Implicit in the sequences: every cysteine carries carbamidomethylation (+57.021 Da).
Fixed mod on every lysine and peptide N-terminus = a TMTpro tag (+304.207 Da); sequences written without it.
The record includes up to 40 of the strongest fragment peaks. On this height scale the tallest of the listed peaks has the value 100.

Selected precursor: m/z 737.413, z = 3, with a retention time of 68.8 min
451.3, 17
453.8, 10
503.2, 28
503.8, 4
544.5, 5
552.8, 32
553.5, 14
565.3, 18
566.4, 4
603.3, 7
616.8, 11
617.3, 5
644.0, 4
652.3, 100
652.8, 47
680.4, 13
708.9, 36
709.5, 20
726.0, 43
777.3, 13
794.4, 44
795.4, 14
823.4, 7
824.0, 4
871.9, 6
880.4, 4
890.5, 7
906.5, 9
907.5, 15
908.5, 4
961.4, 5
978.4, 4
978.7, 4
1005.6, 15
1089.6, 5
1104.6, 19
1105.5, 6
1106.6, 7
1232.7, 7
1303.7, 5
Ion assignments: 451.3: y1; 565.3: y2; 680.4: y3; 794.4: y4; 907.5: y5; 978.4: y6; 1106.6: y7; 906.5: b6; 453.8: b6++; 1005.6: b7; 503.2: b7++; 1104.6: b8; 552.8: b8++; 1232.7: b9; 616.8: b9++; 1303.7: b10; 652.3: b10++; 708.9: b11++; 823.4: b13++; 880.4: b14++; 777.3: y4-NH3; 890.5: y5-NH3; 1089.6: y7-NH3; 566.4: y2 isotope; 795.4: y4 isotope; 908.5: y5 isotope; 1105.5: b8 isotope
Proposed peptide: TVDTGQVVQAINDNK [high, 99%]
PTMs: only the fixed ones
Molecular formula: C82[13C]14H162N22[15N]4O32
Calculated monoisotopic mass: 2209.2200 Da
Share of listed intensity explained: 73%
Cleavages seen: 9 of 14
Protein match: ATP-dependent zinc metalloprotease FtsH (ftsH, A0A291QCN8)
Location: 25-39
Precursor neutral mass: 2209.217 Da

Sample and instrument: Organism(s): Streptomyces formicae. Recorded for this sample: material: whole-cell biomass; medium: SFM agar; time: 5 days growth. Protease used: trypsin. For these measurements the instrument was Orbitrap Eclipse and fragmentation was done by CID. Low-resolution MS/MS; allow 0.5 m/z on fragment masses.